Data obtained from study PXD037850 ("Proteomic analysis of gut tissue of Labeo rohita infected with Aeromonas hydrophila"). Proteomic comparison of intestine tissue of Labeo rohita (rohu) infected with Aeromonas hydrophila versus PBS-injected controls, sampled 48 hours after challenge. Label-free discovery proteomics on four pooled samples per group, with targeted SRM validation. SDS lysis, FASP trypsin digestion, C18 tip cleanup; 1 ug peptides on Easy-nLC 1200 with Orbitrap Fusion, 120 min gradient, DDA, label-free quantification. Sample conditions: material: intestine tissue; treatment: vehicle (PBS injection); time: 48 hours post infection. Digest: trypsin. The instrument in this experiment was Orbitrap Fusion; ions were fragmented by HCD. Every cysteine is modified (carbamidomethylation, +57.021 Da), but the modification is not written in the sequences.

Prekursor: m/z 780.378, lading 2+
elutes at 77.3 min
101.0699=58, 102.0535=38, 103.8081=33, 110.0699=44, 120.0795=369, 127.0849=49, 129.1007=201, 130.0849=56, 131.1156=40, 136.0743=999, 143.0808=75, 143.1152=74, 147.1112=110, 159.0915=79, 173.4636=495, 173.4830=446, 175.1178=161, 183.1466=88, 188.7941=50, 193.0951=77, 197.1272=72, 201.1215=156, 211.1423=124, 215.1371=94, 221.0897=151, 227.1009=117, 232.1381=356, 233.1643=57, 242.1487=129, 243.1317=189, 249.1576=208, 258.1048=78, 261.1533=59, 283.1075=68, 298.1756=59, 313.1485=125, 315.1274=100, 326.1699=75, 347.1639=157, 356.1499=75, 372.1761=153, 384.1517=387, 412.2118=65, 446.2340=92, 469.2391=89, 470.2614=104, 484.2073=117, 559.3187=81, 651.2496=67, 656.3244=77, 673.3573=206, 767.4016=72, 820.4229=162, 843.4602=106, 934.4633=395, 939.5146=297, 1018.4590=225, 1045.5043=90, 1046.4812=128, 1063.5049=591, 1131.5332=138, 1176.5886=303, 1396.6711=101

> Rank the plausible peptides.
YGYIENFNLVDGR
How sure: very high

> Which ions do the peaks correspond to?
136.07 Y immonium; 1063.50 y9; 934.46 y8; 384.15 b3; 120.08 F immonium; 232.14 y2; 1176.59 y10; 673.36 y6; 243.13 int(IE); 820.42 y7; 175.12 y1; 347.16 y3; 221.09 b2; 1046.48 y9-17; 1396.67 y12; 215.14 int(IE-28); 446.23 y4; 1045.50 y9-18; 559.32 y5; 656.32 y6-17; 193.10 a2; 102.05 E immonium

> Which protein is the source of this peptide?
Signal peptidase complex subunit 2 (H4Q32_012720, A0ABQ8M130), residues 664 to 676; number of other genes with the same peptide: 1.

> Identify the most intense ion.
m/z 136.0743 is identified as Y immonium, representing the immonium ion of tyrosine.